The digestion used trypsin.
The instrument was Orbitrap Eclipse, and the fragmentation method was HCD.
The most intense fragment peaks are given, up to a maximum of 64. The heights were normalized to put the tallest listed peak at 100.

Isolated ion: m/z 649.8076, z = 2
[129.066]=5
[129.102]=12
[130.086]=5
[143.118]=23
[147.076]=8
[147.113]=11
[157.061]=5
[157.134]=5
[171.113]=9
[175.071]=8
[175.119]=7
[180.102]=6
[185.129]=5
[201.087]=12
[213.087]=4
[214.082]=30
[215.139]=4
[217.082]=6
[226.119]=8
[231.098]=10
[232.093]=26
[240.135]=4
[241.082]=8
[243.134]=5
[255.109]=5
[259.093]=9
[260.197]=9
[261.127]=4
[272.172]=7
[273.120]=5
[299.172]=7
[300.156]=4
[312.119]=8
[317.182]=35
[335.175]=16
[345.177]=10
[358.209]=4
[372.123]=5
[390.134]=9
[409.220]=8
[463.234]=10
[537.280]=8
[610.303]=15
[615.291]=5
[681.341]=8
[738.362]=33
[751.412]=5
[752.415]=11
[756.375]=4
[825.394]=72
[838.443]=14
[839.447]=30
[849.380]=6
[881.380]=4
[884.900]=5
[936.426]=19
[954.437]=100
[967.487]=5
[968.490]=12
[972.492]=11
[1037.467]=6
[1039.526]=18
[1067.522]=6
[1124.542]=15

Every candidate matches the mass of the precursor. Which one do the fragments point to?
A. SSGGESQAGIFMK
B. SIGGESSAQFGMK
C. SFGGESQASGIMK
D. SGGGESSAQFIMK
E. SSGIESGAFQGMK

E
Matching b and y ions: 5 for A, 4 for B, 1 for C, 1 for D and 13 for E.

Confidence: very strong, 99%
Annotated peaks:
129.066,int GA
129.102,y1-H2O
130.086,y1-NH3
143.118,int GI-CO
147.076,a2
147.113,y1
157.061,b2-H2O
171.113,int GI
175.071,b2
214.082,b3-H2O
215.139,int IE-CO
217.082,int ES
232.093,b3
243.134,int IE
261.127,y2-NH3
300.156,int GIE
317.182,a4
335.175,y3
345.177,b4
463.234,y4
610.303,y5
681.341,y6
738.362,y7
825.394,y8
936.426,y9-H2O
954.437,y9
1067.522,y10
1124.542,y11
Another precursor seems to contribute: EEAESTLQSFR (2+, m/z 648.81): y1 175.119, b2 259.093, y3 409.220, y4 537.280, y6 751.412, y7 838.443, y8 967.487